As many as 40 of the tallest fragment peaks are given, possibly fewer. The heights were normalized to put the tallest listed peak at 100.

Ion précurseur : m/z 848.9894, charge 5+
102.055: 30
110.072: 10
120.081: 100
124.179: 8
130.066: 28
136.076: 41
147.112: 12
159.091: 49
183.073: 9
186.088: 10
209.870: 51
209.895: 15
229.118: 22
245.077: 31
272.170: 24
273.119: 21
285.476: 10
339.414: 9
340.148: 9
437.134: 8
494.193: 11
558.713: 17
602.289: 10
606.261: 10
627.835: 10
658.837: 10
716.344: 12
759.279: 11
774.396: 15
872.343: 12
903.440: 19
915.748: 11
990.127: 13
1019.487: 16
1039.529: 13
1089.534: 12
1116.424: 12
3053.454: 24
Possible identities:
1. FGGSAWELDEASGQYYLHLFDVTQADLNWENEEVRK + an aluminium ion in place of three protons (+23.958 Da) (site open) (confidence 0.40)
Measured neutral mass: 4239.911 Da
Fragment assignments:
- Imm-E, 102.06
- Imm-H, 110.07
- Imm-F, 120.08
- Imm-Y, 136.08
- y1, 147.11
- Imm-W, 159.09
- int(GQ), 186.09
- int(LD), 229.12
- int(DE), 245.08
- int(SGQ), 273.12
- y9++, 602.29
- b6, 606.26
- y10++, 658.84
- y11++, 716.34
- b7, 759.28
- y6, 774.40
- b8, 872.34
- y7, 903.44
- y8, 1089.53
- b10, 1116.42

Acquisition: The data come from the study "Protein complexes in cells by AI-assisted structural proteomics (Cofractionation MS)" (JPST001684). Sample: Bacillus subtilis subsp. subtilis str. 168. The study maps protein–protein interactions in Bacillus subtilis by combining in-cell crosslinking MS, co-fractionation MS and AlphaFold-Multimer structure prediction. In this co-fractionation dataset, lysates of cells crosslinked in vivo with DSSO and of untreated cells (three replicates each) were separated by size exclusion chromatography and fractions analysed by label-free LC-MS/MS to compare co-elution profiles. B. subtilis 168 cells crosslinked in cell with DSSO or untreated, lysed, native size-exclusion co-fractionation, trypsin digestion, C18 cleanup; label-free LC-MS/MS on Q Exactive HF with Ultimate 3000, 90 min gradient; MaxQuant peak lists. Sample conditions: strain: 168. Protease: trypsin.